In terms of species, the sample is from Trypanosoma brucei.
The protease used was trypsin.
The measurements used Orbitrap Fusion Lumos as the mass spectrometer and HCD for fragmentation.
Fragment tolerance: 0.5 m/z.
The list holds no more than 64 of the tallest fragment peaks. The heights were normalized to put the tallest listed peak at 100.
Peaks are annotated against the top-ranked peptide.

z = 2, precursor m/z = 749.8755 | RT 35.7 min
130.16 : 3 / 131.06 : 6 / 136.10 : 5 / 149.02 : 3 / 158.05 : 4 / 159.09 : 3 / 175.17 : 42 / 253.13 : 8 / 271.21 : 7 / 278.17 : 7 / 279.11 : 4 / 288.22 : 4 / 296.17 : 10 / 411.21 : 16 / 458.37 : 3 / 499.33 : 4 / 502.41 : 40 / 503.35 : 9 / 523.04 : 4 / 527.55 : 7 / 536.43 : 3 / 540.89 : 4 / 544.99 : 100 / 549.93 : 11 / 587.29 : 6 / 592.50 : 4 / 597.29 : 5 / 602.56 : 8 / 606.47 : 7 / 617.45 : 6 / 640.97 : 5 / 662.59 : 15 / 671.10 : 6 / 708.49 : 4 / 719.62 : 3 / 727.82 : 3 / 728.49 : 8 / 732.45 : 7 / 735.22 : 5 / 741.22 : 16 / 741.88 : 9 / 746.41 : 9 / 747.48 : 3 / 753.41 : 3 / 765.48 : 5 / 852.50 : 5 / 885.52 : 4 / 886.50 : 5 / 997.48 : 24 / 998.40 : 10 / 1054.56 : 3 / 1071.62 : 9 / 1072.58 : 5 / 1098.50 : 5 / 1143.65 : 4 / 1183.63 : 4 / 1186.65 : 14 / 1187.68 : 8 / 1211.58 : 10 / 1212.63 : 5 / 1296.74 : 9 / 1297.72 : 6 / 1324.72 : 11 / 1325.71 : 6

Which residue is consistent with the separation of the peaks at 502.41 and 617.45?
The spacing comes out at 115.04. That corresponds to aspartate (D), residue mass 115.03.

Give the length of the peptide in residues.
Residues: 12.

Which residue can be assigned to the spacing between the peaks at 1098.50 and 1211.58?
The peaks are 113.08 apart, matching leucine or isoleucine (L/I) with residue mass 113.08.

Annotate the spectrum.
{"y1 +R": 175.17, "y2 +I": 288.22, "y4 +TL": 502.41, "y5 +D": 617.45, "y6 +E": 746.41, "y8++ +WR": 544.99, "y9++ +D": 602.56, "b3 +SAH": 296.17, "b4 +D": 411.21, "b5 +W": 597.29, "b6 +R": 753.41, "b8 +ED": 997.48, "b9 +T": 1098.50, "b9++": 549.93, "b10 +L": 1211.58, "b11 +I": 1324.72, "y1-NH3": 158.05, "y2-NH3": 271.21, "y6-H2O": 728.49, "y7-NH3": 885.52, "y8-NH3": 1071.62, "y9-NH3": 1186.65, "b3-H2O": 278.17, "a2": 131.06, "a10": 1183.63, "a11": 1296.74, "p-H2O++": 741.22, "y4 isotope": 503.35, "y6 isotope": 747.48, "b8 isotope": 998.40, "y8-NH3 isotope": 1072.58, "y9-NH3 isotope": 1187.68, "b10 isotope": 1212.63, "b11 isotope": 1325.71}

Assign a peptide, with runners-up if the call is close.
  SAHDWREDTLIR - 99%

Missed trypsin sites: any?
The peptide has 1, after R6.